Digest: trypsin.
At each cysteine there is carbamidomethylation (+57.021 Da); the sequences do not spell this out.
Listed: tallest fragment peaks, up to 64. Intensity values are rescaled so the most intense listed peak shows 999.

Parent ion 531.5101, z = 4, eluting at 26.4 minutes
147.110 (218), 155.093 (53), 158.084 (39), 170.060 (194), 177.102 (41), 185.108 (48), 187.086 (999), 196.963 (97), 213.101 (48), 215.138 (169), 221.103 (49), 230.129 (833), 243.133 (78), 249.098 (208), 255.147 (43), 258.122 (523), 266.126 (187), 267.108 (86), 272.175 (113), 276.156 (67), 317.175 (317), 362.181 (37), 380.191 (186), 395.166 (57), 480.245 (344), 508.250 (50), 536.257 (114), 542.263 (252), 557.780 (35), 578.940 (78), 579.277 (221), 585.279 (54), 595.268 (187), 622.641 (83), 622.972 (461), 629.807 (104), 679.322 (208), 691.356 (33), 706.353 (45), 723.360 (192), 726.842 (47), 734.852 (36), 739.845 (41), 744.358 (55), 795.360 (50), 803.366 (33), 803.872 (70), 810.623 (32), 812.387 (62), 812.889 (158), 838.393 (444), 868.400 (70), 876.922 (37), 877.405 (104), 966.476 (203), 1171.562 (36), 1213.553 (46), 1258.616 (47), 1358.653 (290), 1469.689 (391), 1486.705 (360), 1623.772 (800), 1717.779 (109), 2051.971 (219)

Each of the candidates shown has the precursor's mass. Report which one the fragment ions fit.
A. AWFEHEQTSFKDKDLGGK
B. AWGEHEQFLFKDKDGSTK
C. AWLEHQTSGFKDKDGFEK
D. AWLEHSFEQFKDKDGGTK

Result: C, AWLEHQTSGFKDKDGFEK. The number of matched b and y ions is 4 for A, 4 for B, 17 for C and 8 for D.

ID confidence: 0.99
Peak annotations:
| m/z | ion |
|---|---|
| 147.110 | y1 |
| 215.138 | int LE-CO |
| 230.129 | a2 |
| 243.133 | int LE |
| 249.098 | int EH-H2O |
| 258.122 | b2 |
| 266.126 | int HQ |
| 267.108 | int EH |
| 276.156 | y2 |
| 362.181 | y6(2+) |
| 380.191 | int LEH |
| 395.166 | int EHQ |
| 480.245 | y4 |
| 508.250 | int LEHQ |
| 579.277 | b10(2+) |
| 595.268 | y5 |
| 622.641 | y16(3+) |
| 706.353 | y6-NH3 |
| 723.360 | y6 |
| 734.852 | y13-H2O(2+) |
| 803.366 | y14-H2O(2+) |
| 803.872 | y14-NH3(2+) |
| 812.387 | y14(2+) |
| 838.393 | y7 |
| 868.400 | y15-NH3(2+) |
| 876.922 | y15(2+) |
| 966.476 | y8 |
| 1358.653 | y12 |
| 1469.689 | y13-NH3 |
| 1486.705 | y13 |
| 1623.772 | y14 |
| 2051.971 | y17 |